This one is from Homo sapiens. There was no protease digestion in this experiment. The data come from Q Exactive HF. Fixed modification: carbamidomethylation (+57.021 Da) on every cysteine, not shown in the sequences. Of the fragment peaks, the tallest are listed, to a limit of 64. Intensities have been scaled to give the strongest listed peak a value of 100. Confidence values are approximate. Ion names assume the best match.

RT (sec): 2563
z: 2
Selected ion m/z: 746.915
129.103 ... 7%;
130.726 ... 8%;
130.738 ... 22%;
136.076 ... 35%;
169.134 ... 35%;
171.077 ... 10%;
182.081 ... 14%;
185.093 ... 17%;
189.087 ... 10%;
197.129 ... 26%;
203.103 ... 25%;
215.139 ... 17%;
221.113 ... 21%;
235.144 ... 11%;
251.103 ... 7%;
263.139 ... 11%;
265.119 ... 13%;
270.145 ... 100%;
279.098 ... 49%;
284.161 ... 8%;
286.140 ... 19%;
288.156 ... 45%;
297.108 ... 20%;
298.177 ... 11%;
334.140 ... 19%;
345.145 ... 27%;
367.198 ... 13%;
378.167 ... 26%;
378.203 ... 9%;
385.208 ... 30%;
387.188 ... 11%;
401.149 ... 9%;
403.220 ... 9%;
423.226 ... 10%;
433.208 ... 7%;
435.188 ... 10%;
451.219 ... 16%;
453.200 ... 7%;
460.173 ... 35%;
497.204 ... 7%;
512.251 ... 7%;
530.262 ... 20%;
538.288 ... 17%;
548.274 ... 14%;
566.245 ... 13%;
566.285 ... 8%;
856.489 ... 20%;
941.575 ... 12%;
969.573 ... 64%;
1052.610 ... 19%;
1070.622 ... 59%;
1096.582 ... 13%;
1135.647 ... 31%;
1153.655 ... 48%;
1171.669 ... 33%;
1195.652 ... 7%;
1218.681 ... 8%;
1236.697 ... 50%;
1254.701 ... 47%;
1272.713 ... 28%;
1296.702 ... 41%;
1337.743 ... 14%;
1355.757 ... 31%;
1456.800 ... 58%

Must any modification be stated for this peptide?
Negative.

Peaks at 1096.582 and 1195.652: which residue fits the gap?
The peaks are 99.070 apart, matching valine (V) with residue mass 99.068.

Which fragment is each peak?
969.57: b_9+, 1070.62: b_10+, 1153.66: b_11-H2O+, 1254.70: b_12-H2O+, 1296.70: y_12+, 169.13: a_2+, 1171.67: b_11+, 1355.76: b_13-H2O+, 1272.71: b_12+, 197.13: b_2+, 203.10: y_2-H2O+, 221.11: y_2+, 856.49: b_8+, 1052.61: b_10-H2O+, 1096.58: y_10+, 941.58: a_9+, 298.18: b_3+, 1195.65: y_11+

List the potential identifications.
* PVTVTRTTITTTTT - 99%